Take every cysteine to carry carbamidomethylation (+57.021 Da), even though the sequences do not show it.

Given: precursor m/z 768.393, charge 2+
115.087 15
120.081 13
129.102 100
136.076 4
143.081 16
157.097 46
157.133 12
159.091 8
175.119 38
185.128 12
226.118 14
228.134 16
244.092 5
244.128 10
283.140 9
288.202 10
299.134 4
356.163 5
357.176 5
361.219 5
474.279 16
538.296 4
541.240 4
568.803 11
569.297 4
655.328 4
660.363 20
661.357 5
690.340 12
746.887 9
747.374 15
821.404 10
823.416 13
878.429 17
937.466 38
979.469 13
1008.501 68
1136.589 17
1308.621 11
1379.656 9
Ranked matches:
1. (+43.01)-LAGDKANYWWLR | 0.99
Chemical formula: C72H102N20O18
Matched intensity: 67%
Bonds covered: 10 of 11
Protein match: Bifunctional purine biosynthesis protein ATIC (ATIC, P31939)
Protein positions: 457-468
Order taken from the database: G3-D4
Fragment assignments: a1 at 129.102; imm Y at 136.076; b1 at 157.097; imm W at 159.091; y1 at 175.119; b2 at 228.134; internal AGD at 244.092; internal DK at 244.128; y2 at 288.202; b7++ at 357.176; y3 at 474.279; y8++ at 568.803; y4 at 660.363; y11++ at 690.340; y5 at 823.416; y6 at 937.466; y7 at 1008.501; y8 at 1136.589

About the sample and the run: The sample derives from Homo sapiens. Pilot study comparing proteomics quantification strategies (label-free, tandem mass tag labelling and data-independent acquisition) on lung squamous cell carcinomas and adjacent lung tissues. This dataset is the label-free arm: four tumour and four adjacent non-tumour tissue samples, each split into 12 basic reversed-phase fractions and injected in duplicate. The sample: material: lung tissue; clinical group: lung squamous cell carcinoma tumor; method: label-free LC-MS/MS, Q Exactive, basic reversed-phase fractionation; fraction: bRPLC fraction 11. Digested with trypsin. MS/MS fragmentation: HCD.